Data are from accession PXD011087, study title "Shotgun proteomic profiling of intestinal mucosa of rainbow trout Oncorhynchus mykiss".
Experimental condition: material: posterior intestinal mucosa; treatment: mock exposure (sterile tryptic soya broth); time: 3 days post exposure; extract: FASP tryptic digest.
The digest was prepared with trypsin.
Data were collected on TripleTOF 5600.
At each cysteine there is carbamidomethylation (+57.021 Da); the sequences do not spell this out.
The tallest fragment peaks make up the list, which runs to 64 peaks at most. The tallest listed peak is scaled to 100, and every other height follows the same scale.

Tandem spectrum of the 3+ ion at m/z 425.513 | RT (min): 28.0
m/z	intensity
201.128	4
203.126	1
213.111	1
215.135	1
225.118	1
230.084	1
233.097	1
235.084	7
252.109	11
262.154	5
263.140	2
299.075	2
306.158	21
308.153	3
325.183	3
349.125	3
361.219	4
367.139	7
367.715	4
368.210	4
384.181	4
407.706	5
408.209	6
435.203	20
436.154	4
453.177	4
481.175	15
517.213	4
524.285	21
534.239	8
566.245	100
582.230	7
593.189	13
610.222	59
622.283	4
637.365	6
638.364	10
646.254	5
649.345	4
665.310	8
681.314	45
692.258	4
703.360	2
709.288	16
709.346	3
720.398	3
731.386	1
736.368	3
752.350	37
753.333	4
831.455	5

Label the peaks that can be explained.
{"235.084": "b2-NH3", "252.109": "b2", "306.158": "y2", "349.125": "b3-H2O", "367.139": "b3", "435.203": "y3", "481.175": "b4", "566.245": "y4", "582.230": "a5", "593.189": "b5-NH3", "610.222": "b5", "665.310": "y5", "692.258": "b6-NH3", "709.288": "b6"}

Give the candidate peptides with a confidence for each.
NHDNEVMEMR
Certainty: 99%
Competing matches: -

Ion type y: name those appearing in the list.
y2, y3, y4 and y5.

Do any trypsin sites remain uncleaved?
It has none.

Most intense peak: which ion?
The ion observed at m/z 566.245 is y4. It represents the last 4 residues (MEMR), charge 1+.